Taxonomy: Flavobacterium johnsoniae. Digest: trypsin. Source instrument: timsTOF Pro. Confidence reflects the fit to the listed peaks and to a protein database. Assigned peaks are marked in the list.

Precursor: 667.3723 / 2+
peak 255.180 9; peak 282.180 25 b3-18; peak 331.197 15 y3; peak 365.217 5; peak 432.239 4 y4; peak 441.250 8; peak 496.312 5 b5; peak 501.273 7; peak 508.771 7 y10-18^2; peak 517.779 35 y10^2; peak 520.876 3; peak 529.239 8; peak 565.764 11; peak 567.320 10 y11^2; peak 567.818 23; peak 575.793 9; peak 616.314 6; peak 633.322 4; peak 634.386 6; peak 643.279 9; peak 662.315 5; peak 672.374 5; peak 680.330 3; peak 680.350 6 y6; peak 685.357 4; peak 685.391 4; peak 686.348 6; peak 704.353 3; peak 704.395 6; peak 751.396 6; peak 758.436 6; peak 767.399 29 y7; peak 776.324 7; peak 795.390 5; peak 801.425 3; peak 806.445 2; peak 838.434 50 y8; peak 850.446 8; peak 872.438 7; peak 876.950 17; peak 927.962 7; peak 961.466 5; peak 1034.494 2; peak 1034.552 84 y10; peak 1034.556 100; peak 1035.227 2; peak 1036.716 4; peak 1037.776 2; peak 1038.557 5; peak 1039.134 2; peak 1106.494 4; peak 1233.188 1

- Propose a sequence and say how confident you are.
  LSVPVASTFTPSK
Confidence: 99%

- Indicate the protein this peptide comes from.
  TonB-dependent receptor (SAMN05444388_10613, A0A1M5PR17), residues 74 to 86 (not unique: other genes encoding it, 1).

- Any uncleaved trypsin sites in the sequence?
  None were missed.

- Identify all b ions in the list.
  b5.

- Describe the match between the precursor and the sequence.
  Error +0.8 ppm vs. calculated m/z 667.3717.